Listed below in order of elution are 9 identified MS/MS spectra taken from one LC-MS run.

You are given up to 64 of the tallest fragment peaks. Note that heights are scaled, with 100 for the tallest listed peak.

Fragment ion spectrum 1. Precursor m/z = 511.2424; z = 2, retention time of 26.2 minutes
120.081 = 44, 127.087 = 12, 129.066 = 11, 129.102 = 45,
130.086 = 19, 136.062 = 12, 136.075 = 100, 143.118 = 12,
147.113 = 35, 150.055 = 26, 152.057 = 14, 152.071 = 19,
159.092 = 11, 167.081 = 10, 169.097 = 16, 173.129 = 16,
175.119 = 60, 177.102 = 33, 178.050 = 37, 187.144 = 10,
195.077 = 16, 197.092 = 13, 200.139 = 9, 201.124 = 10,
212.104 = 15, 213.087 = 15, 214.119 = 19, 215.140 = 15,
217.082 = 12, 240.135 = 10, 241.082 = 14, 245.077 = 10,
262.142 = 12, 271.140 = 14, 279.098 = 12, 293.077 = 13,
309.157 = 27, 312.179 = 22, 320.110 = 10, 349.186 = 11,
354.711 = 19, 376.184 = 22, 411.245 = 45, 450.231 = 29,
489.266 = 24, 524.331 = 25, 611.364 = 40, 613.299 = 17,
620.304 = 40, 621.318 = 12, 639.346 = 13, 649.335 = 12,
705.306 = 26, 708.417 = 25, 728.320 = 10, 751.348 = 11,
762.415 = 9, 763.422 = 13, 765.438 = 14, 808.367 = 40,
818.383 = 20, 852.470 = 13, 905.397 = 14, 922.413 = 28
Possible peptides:
#1 VNGMMLNDK (99%)
Modifications: none
Theoretical neutral mass: 1020.4732 Da
Explained intensity: 26%
Peak assignments:
mz,ion
129.102,y(1)-H2O+
130.086,y(1)-NH3+
147.113,y(1)+
197.092,b(2)-NH3+
214.119,b(2)+
262.142,y(2)+
271.140,b(3)+
320.110,int(GMM)
376.184,y(3)+
489.266,y(4)+
620.304,y(5)+
751.348,y(6)+
808.367,y(7)+
905.397,y(8)-NH3+
922.413,y(8)+

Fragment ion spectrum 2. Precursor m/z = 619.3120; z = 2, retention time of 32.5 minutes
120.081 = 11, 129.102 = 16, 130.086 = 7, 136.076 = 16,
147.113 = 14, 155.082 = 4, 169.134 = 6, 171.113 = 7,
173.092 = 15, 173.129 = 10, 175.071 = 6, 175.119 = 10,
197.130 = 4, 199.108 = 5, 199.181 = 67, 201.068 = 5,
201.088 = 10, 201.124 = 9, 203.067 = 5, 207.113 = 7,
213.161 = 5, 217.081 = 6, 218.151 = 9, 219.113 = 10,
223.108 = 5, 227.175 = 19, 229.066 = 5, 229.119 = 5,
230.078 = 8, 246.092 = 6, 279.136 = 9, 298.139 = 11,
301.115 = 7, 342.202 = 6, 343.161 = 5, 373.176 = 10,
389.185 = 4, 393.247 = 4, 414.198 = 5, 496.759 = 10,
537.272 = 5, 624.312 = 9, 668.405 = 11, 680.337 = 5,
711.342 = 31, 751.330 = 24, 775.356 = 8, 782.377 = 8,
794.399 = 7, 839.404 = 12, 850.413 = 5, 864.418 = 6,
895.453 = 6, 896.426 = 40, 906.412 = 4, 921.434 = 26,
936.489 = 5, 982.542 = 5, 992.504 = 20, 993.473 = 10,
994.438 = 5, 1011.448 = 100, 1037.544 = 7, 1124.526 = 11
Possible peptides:
#1 LLDGGASSFNTR (99%)
Modifications: none
Theoretical neutral mass: 1236.6099 Da
Explained intensity: 49%
Peak assignments:
mz,ion
120.081,Imm-F
175.071,int(SS)
175.119,y(1)+
199.181,a(2)+
201.124,int(LD-CO)
227.175,b(2)+
229.119,int(LD)
230.078,int(DGG)
301.115,int(DGGA)
342.202,b(3)+
343.161,int(LDGG)
537.272,y(4)+
624.312,y(5)+
711.342,y(6)+
782.377,y(7)+
839.404,y(8)+
896.426,y(9)+
1011.448,y(10)+
1124.526,y(11)+

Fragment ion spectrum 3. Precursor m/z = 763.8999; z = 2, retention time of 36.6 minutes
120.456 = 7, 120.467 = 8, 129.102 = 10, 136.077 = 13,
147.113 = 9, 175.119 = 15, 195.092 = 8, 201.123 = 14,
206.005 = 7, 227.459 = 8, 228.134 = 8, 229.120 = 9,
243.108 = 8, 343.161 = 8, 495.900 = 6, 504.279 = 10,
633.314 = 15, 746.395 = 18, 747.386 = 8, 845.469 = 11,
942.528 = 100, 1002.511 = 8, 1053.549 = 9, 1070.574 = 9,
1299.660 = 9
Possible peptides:
#1 VENNQPVIEDITR (99%)
Modifications: none
Theoretical neutral mass: 1525.7736 Da
Explained intensity: 68%
Peak assignments:
mz,ion
175.119,y(1)+
201.123,a(2)+
229.120,b(2)+
243.108,int(NQ)
343.161,b(3)+
504.279,y(4)+
633.314,y(5)+
746.395,y(6)+
845.469,y(7)+
942.528,y(8)+
1053.549,y(9)-NH3+
1070.574,y(9)+

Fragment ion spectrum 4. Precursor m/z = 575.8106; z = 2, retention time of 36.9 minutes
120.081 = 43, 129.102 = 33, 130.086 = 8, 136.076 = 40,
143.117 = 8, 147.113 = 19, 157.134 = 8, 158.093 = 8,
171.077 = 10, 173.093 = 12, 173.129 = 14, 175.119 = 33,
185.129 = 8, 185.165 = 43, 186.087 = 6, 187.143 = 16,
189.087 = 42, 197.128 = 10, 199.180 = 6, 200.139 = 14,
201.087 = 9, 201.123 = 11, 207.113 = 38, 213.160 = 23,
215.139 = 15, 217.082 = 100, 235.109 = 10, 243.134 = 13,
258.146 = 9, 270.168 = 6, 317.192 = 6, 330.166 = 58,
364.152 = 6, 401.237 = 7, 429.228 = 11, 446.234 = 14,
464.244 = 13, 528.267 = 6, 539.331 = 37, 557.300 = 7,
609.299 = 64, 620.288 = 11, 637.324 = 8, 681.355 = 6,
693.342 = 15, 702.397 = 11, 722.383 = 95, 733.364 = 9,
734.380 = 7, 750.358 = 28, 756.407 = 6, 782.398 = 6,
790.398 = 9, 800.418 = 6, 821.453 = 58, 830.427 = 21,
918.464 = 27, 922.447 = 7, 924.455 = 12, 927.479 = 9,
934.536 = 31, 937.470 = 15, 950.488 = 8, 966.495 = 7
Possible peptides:
#1 SELVIYEAAR (99%)
Modifications: none
Theoretical neutral mass: 1149.6030 Da
Explained intensity: 53%
Peak assignments:
mz,ion
136.076,Imm-Y
158.093,y(1)-NH3+
173.093,int(EA-CO)
175.119,y(1)+
185.165,int(LV-CO)
189.087,a(2)+
201.087,int(EA)
213.160,int(LV)
215.139,int(EL-CO)
217.082,b(2)+
243.134,int(EL)
317.192,y(3)+
330.166,b(3)+
364.152,int(YEA)
446.234,y(4)+
609.299,y(5)+
722.383,y(6)+
821.453,y(7)+
934.536,y(8)+

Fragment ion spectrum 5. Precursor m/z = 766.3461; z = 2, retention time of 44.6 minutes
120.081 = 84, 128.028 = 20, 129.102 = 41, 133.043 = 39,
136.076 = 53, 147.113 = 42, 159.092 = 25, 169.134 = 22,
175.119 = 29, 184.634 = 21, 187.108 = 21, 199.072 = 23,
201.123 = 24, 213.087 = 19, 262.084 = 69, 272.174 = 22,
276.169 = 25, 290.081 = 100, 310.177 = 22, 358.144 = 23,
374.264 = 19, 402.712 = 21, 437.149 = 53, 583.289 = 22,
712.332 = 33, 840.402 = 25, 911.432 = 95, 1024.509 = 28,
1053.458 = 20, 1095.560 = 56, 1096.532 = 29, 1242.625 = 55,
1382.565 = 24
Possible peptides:
#1 C[Carbamidomethyl]EFALAQEC[Carbamidomethyl]LYK (99%)
Modifications: carbamidomethylation on C1 and carbamidomethylation on C9
Theoretical neutral mass: 1530.6847 Da
Explained intensity: 68%
Peak assignments:
mz,ion
120.081,Imm-F
129.102,y(1)-H2O+
133.043,a(1)+
136.076,Imm-Y
147.113,y(1)+
262.084,a(2)+
290.081,b(2)+
310.177,y(2)+
437.149,b(3)+
583.289,y(4)+
712.332,y(5)+
840.402,y(6)+
911.432,y(7)+
1024.509,y(8)+
1095.560,y(9)+
1242.625,y(10)+

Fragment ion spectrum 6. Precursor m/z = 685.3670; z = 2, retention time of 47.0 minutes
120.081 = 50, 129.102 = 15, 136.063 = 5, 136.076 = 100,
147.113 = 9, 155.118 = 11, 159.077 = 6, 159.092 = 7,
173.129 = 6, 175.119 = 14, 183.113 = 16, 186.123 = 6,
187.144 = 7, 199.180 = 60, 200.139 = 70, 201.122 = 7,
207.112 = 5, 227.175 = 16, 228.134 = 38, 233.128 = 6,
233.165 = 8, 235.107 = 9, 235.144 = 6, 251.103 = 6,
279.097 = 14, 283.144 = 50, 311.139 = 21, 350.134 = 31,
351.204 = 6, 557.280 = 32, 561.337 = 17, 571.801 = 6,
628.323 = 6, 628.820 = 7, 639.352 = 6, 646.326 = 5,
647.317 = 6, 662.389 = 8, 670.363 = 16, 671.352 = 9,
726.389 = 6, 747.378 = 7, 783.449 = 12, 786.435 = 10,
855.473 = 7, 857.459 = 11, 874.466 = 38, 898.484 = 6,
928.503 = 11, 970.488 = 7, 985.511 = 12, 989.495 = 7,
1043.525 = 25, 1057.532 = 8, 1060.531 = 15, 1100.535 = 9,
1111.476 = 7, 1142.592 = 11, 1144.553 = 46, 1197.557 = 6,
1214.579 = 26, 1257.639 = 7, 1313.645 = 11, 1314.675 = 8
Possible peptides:
#1 INVDAAFHDLVR (99%)
Modifications: none
Theoretical neutral mass: 1368.7150 Da
Explained intensity: 24%
Peak assignments:
mz,ion
120.081,Imm-F
175.119,y(1)+
200.139,a(2)+
228.134,b(2)+
571.801,y(10)++
628.820,y(11)++
639.352,y(5)+
857.459,y(7)+
928.503,y(8)+
1043.525,y(9)+
1142.592,y(10)+

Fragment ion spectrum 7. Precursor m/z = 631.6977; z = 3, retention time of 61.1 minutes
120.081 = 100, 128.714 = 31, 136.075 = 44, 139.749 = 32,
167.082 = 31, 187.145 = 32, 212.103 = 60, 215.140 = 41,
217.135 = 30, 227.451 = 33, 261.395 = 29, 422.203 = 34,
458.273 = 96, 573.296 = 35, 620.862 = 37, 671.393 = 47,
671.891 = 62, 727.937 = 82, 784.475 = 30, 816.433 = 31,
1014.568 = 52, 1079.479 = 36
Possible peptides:
#1 GGPNIITLLDVVKDPVSR (90%)
Modifications: none
Theoretical neutral mass: 1892.0731 Da
Explained intensity: 60%
Peak assignments:
mz,ion
187.145,int(IT-CO)
212.103,b(3)+
215.140,int(IT)
422.203,b(5)-NH3+
458.273,y(4)+
573.296,y(5)+
620.862,y(11)++
671.393,y(12)++
671.891,y(12)++ iso1
727.937,y(13)++
784.475,y(14)++
1014.568,y(9)+

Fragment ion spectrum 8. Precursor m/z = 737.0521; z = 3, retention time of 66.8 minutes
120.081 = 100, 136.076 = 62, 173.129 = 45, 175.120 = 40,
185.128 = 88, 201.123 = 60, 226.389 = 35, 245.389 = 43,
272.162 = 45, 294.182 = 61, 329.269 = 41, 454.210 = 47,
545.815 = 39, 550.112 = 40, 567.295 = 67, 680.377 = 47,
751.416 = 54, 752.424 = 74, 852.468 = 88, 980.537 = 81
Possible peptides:
#1 LASLSELDEGTLQTALLC[Carbamidomethyl]FK (90%)
Modifications: carbamidomethylation on C18
Theoretical neutral mass: 2208.1348 Da
Explained intensity: 68%
Peak assignments:
mz,ion
120.081,Imm-F
173.129,int(SL-CO)
185.128,b(2)+
201.123,int(SL)
272.162,b(3)+
294.182,y(2)+
454.210,y(3)+
567.295,y(4)+
680.377,y(5)+
751.416,y(6)+
852.468,y(7)+
980.537,y(8)+

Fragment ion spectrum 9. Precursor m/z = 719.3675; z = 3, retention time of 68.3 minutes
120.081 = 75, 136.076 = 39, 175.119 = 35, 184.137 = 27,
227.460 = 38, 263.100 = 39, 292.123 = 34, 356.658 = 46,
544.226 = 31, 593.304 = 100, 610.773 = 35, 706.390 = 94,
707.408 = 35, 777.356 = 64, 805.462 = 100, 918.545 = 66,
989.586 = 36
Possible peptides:
#1 QYAPMSVFDQALVIFAAER (90%)
Modifications: none
Theoretical neutral mass: 2155.0772 Da
Explained intensity: 72%
Peak assignments:
mz,ion
120.081,Imm-F
136.076,Imm-Y
175.119,y(1)+
292.123,b(2)+
593.304,y(5)+
706.390,y(6)+
777.356,b(7)+
805.462,y(7)+
918.545,y(8)+
989.586,y(9)+

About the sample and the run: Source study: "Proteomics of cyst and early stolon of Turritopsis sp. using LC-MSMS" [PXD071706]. Proteomic comparison of mechanical injury-induced cysts and early stolons of the immortal jellyfish Turritopsis sp., focusing on extracellular signal sensing and translation initiation. Three biological replicates of each stage were analysed label-free. Cysts and early stolons lysed, reduced/alkylated, proteolytically digested and cleaned up; label-free LC-MS/MS on an Orbitrap instrument; data processed in Proteome Discoverer. Peptides were produced with trypsin as the protease. Spectra were recorded on LTQ Orbitrap using HCD fragmentation.